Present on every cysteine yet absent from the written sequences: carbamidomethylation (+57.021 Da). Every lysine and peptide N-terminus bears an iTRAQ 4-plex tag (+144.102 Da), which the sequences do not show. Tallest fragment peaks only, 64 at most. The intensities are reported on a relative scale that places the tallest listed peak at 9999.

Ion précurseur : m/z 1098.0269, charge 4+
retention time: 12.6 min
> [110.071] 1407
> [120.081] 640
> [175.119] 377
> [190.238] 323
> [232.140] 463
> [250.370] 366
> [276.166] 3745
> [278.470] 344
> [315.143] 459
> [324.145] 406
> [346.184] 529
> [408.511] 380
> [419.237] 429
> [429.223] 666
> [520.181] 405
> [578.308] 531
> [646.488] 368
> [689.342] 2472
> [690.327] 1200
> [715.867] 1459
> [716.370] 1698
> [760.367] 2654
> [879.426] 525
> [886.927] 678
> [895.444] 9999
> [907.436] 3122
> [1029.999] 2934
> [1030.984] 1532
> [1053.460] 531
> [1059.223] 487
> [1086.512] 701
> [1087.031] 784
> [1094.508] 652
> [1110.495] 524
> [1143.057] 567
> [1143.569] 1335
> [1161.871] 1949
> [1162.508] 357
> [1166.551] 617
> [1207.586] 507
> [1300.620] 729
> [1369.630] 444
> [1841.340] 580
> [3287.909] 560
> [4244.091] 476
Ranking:
1. SNTGGQAFPQCVFDHWQILPGDPFDNSSRPSQVVAETR - fairly confident, 90%
Modified residues: only the fixed ones
Elemental formula: C189[13C]3H286N55[15N]O61S
Calculated monoisotopic mass: 4388.0791 Da
Error: -0.1 ppm
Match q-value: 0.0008
Order not shown by the fragments: T3-Q6, P9-Q10, C11-L19, P20-D22, P23-D25, N26-E36
Assignments:
m/z 110.071: immonium H
m/z 120.081: immonium F
m/z 175.119: y1+
m/z 232.140: b1+
m/z 276.166: y2+
m/z 315.143: internal-WQ
m/z 324.145: internal-HW
m/z 346.184: b2+
m/z 419.237: a3+
m/z 429.223: b3-H2O+
m/z 689.342: b6+
m/z 715.867: y13++
m/z 716.370: y13++ M+1
m/z 760.367: b7+
m/z 886.927: y16-NH3++
m/z 895.444: y16++
m/z 907.436: b8+
m/z 1029.999: y19++
m/z 1086.512: y28+++
m/z 1300.620: b22++

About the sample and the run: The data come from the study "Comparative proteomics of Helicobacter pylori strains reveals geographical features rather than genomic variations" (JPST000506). The proteins underwent trypsin digestion.